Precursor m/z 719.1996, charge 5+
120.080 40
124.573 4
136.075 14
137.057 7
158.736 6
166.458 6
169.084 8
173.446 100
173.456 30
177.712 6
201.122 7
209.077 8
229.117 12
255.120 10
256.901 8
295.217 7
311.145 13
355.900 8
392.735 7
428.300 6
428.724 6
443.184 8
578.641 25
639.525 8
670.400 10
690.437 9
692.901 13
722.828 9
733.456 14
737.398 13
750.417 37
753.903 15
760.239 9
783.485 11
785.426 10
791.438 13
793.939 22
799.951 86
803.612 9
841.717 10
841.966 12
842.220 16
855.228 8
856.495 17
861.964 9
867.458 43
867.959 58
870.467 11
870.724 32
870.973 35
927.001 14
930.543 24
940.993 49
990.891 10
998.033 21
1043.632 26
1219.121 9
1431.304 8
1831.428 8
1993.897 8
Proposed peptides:
* LN(+0.98)SQRLVFNRPFLM(+15.99)FIVDNNILFLGKVNRP (prob. 0.85)
Modified residues: deamidation on N2 and oxidation on M14
Calculated monoisotopic mass: 3590.9548 Da
Cleavages seen: 12 of 29
Residues the ladder does not order: L1-N2, S3-F12, N19-I21, G25-P30
Annotated peaks:
y6	670.400
y7	783.485
y8	930.543
y9	1043.632
y12^2+	692.901
y13^2+	750.417
y14^2+	799.951
y15^2+	856.495
b2	229.117
b12^2+	737.398
b13^2+	793.939
b14^2+	867.458
b14^3+	578.641
b15^2+	940.993
y14-NH3^2+	791.438
b13-NH3^2+	785.426
a2	201.122
int. VDNN	443.184
immonium F	120.080
b14^2+ isotope	867.959

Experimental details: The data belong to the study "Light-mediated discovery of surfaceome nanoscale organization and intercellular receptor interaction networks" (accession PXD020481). Development of LUX-MS, a light-triggered singlet oxygen generator proximity-labelling method for mapping cell surface protein interactions. These runs are the in vitro calibration experiment: SOG-coupled human transferrin was illuminated or kept in the dark, with or without biocytin-hydrazide, to find the light-induced amino acid modifications and their capture by hydrazide. Experimental condition: organism: Homo sapiens; material: purified holo-transferrin coupled to thiorhodamine singlet oxygen generator; biocytin-hydrazide: none; method: nanoLC reversed phase C18, Orbitrap Fusion Lumos, data-dependent acquisition. Digestion of the proteins employed trypsin. Precursors were fragmented using HCD.